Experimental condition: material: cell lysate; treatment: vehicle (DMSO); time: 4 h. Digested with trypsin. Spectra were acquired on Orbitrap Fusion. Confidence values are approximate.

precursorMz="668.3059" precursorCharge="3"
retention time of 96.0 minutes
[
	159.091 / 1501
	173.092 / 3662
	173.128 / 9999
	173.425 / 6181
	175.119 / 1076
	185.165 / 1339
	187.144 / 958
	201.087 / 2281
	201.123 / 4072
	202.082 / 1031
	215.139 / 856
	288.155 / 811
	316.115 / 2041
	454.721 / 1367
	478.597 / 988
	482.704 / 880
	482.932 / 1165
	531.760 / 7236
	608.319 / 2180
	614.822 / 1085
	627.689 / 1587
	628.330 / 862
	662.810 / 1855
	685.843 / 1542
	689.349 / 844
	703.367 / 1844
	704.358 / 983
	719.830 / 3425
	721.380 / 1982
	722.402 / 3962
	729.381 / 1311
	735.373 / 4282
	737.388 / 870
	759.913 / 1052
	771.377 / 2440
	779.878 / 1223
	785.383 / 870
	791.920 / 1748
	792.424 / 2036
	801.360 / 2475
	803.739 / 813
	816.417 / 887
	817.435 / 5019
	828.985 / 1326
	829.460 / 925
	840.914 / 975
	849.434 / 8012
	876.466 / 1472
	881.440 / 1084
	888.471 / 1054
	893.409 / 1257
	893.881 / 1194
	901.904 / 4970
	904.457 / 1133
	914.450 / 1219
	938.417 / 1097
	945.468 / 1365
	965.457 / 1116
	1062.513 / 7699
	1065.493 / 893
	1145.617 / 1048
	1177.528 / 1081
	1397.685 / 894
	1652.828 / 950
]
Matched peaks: 175.119 [y1 +R], 608.319 [y6], 771.377 [y7 +Y], 454.721 [y8 2+ +H], 965.457 [y9 +G], 1062.513 [y10 +P], 531.760 [y10 2+], 1177.528 [y11 +D], 662.810 [y12 2+ +F], 719.830 [y13 2+ +N], 801.360 [y14 2+ +Y], 901.904 [y16 2+ +SN], 201.123 [b2 +SI], 288.155 [b3 +S], 173.128 [a2]
Best candidate: SISNYNFDPGHYSAGFAR
Confidence in the match: 99%
Molecular formula: C90H123N25O28; Monoisotopic mass: 2001.8969 Da; Precursor mass error: -0.5 ppm; Protein: AP endonuclease, family 2 (CLOSTASPAR_02058, C0CYI2); Species: [Clostridium] asparagiforme